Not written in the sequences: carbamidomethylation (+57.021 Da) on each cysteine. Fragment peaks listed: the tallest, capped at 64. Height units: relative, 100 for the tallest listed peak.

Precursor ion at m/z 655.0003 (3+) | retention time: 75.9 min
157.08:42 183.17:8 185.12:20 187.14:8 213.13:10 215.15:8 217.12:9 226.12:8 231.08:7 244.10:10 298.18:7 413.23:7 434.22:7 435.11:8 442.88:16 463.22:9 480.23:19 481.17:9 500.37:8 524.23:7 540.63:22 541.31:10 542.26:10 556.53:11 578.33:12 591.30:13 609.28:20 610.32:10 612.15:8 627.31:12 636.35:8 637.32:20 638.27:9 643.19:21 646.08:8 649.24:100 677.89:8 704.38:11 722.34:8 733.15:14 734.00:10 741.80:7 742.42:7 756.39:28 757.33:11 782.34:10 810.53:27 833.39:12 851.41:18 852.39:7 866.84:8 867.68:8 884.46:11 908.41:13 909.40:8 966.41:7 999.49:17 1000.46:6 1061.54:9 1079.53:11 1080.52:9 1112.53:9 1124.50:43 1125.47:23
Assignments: [(480.23, "y4"), (756.39, "y6"), (884.46, "y7"), (442.88, "y7²⁺"), (999.49, "y8"), (500.37, "y8²⁺"), (1112.53, "y9"), (741.80, "y12²⁺"), (810.53, "y13²⁺"), (866.84, "y14²⁺"), (578.33, "y14³⁺"), (231.08, "b2"), (722.34, "b6"), (851.41, "b7"), (1079.53, "b9"), (213.13, "b2-H2O"), (704.38, "b6-H2O"), (833.39, "b7-H2O"), (1061.54, "b9-H2O"), (463.22, "b4-H2O or y4-NH3"), (540.63, "y13³⁺ or b9²⁺"), (591.30, "b5-H2O or y5-H2O"), (609.28, "y5 or b5"), (649.24, "precursor-H2O³⁺"), (757.33, "y6 iso1"), (852.39, "b7 iso1"), (1000.46, "y8 iso1"), (1080.52, "b9 iso1")]
Possible identities:
* ETLHQLEIDKFEFGEK | 98%
Chemical formula: C89H135N21O29; Theoretical neutral mass: 1961.9735 Da; Precursor mass error: +2.9 ppm; Matched intensity: 51%; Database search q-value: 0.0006; From protein: Troponin T, fast skeletal muscle (TNNT3, P45378); Position in protein: 216-231; Measured neutral mass: 1961.979 Da

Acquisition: This sample is of Homo sapiens origin. Sample conditions: material: skeletal muscle biopsy; clinical group: healthy (no neuromuscular disorder); extract: whole tissue protein lysate, tryptic digest. Digestion enzyme: trypsin. Spectra from Orbitrap Fusion Lumos, fragmentation method HCD. The fragment scans are low resolution (about ±0.5 m/z).